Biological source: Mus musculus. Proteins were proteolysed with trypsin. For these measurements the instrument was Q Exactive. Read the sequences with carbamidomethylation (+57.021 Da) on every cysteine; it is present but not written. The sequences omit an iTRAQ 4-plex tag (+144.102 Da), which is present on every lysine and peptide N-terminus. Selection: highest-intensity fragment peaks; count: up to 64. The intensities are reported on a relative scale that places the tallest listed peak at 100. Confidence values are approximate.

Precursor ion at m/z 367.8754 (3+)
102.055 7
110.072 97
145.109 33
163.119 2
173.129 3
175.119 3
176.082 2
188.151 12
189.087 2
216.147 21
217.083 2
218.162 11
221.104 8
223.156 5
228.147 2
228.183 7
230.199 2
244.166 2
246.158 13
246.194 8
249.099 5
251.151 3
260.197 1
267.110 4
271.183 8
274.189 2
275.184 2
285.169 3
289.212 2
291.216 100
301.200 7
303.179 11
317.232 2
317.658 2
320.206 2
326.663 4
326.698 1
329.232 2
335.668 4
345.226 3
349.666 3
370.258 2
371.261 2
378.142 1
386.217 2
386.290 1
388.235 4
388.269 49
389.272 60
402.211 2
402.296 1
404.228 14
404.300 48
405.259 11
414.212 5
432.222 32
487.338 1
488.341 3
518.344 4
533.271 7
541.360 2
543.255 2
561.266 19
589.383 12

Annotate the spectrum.
291.216 (y1), 110.072 (immonium H), 404.300 (y2), 145.109 (whole tag), 432.222 (b3), 216.147 (b1), 561.266 (b4), 404.228 (a3), 188.151 (a1), 303.179 (b2), 271.183 (y3^2), 533.271 (a4), 102.055 (immonium E), 249.099 (internal EH-H2O), 414.212 (b3-H2O), 223.156 (internal HL-CO), 267.110 (internal EH), 251.151 (internal HL), 349.666 (b5^2), 285.169 (b2-H2O), 275.184 (a2), 541.360 (y3), 543.255 (b4-H2O), 274.189 (y1-NH3), 217.083 (internal SE), 189.087 (internal SE-CO), 386.290 (y2-H2O), 326.698 (y4-H2O^2)

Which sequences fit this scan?
1. ASEEHLK, probability 99%